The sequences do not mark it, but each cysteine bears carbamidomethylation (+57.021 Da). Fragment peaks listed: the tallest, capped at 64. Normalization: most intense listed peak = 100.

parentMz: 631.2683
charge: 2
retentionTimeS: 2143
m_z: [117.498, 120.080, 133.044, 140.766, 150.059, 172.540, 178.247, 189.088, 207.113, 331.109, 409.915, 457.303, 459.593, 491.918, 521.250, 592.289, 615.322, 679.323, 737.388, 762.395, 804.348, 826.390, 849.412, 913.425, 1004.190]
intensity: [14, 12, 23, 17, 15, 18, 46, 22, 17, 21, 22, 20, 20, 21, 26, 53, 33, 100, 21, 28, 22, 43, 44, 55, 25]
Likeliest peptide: TSCSFSAAM[Oxidation]QR (confidence 99%)
Modified residues: oxidation on M9; Monoisotopic mass: 1260.5227 Da; Precursor error: -0.5 ppm; From protein: Multifunctional protein pyr-1 (pyr-1, Q18990); Position in protein: 1930-1940; Observed mass: 1260.522 Da; Order not shown by the fragments: T1-S2, A8-R11
Peak annotations: imm F 120.080 | imm C(cam) 133.044 | b2 189.088 | b3-H2O 331.109 | y4 521.250 | y5 592.289 | y6-CH4SO 615.322 | y6 679.323 | y7-CH4SO 762.395 | y7 826.390 | y8 913.425

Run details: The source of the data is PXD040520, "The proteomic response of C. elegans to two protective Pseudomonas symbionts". The sample under study is from Caenorhabditis elegans. Sample details: material: whole body; genotype: wild type; treatment: Escherichia coli OP50 (control); time: 12 h post L4 (young adult); medium: peptone-free medium plates. Protein digestion was performed with trypsin. Instrument: Orbitrap Fusion Lumos (fragmentation by HCD).